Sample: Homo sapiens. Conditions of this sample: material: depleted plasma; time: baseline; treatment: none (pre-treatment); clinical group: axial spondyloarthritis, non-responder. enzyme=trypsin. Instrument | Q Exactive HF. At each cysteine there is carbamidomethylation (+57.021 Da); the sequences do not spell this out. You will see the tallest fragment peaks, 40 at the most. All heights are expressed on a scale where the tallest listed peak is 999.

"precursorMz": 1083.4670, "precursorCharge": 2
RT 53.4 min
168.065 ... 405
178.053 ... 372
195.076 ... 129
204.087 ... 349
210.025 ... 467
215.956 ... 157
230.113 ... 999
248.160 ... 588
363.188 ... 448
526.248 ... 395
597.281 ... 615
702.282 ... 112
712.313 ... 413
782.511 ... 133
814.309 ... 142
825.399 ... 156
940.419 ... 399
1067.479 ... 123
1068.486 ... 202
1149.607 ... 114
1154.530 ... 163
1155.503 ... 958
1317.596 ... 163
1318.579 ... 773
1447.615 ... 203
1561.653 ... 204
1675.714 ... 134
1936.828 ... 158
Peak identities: 230.11 -> b2; 248.16 -> y2; 363.19 -> y3; 526.25 -> y4; 597.28 -> y5; 702.28 -> b6-NH3; 712.31 -> y6; 825.40 -> y7; 940.42 -> y8; 1068.49 -> y9; 1155.50 -> y10; 1318.58 -> y11; 1447.62 -> y12; 1561.65 -> y13; 1675.71 -> y14; 1936.83 -> y16
Suggested sequence: TQFNNNEYSQDLDAYN[Deamidated]TK, 0.99
Molecular formula: C92H132N24O37 | Monoisotopic mass: 2164.9185 Da | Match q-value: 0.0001 | Order not fixed by the main ion series: T1-Q2, F3-N4, T17-K18